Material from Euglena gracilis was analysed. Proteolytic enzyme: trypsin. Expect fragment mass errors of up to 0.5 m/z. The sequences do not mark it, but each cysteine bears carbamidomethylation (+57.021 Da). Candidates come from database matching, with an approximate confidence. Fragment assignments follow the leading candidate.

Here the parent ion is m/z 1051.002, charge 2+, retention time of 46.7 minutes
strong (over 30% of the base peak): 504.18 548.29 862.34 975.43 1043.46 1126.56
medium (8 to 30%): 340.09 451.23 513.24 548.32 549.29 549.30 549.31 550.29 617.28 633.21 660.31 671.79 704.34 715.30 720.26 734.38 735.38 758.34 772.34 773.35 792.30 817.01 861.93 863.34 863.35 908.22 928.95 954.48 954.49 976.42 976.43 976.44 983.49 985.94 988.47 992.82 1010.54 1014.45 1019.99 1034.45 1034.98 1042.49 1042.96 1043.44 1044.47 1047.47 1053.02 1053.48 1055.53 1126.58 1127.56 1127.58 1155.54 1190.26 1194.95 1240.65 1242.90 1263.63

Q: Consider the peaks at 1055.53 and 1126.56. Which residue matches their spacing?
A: The gap amounts to 71.03; the matching residue is alanine (A) at residue mass 71.04.

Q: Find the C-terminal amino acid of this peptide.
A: R, that is, arginine.

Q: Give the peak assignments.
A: 451.23: y3, 548.29: y4, 734.38: y5, 954.49: y7, 1055.53: y8, 1126.56: y9, 504.18: b4, 720.26: b6, 862.34: b8, 975.43: b9, 863.34: b8 13C, 976.42: b9 13C

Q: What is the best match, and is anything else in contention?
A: M[Oxidation]VQESEAAIATGYWPLYR
Assignment confidence: 0.99

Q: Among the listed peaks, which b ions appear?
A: b4, b6, b8 and b9.

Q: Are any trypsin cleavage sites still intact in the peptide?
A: None were missed.

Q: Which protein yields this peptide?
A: Pyruvate dehydrogenase [NADP(+)], mitochondrial (PNO, Q94IN5), residues 1149 to 1166.